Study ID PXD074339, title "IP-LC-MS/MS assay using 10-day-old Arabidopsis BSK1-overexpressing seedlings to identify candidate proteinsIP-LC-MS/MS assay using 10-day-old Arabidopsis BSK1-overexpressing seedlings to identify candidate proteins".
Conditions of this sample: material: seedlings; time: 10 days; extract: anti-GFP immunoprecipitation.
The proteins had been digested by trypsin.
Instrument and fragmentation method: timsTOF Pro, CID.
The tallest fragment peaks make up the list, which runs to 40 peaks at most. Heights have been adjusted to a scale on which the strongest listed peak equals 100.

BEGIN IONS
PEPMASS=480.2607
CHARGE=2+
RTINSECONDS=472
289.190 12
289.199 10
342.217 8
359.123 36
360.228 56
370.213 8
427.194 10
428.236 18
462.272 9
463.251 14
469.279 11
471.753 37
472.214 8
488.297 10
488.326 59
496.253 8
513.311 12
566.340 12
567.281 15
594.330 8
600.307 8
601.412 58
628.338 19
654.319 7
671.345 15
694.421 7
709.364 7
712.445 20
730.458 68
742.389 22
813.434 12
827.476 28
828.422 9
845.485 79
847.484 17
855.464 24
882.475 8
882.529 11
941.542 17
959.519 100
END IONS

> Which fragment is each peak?
y3 (289.190), y4-H2O (342.217), b3 (359.123), y4 (360.228), p-NH3++ (471.753), b4 (472.214), y5 (488.326), b5 (600.307), y6 (601.412), b6-NH3 (654.319), b6 (671.345), y7-H2O (712.445), y7 (730.458), b7 (742.389), y8-H2O (827.476), y8 (845.485)

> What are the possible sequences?
NDELKAAAK (99%)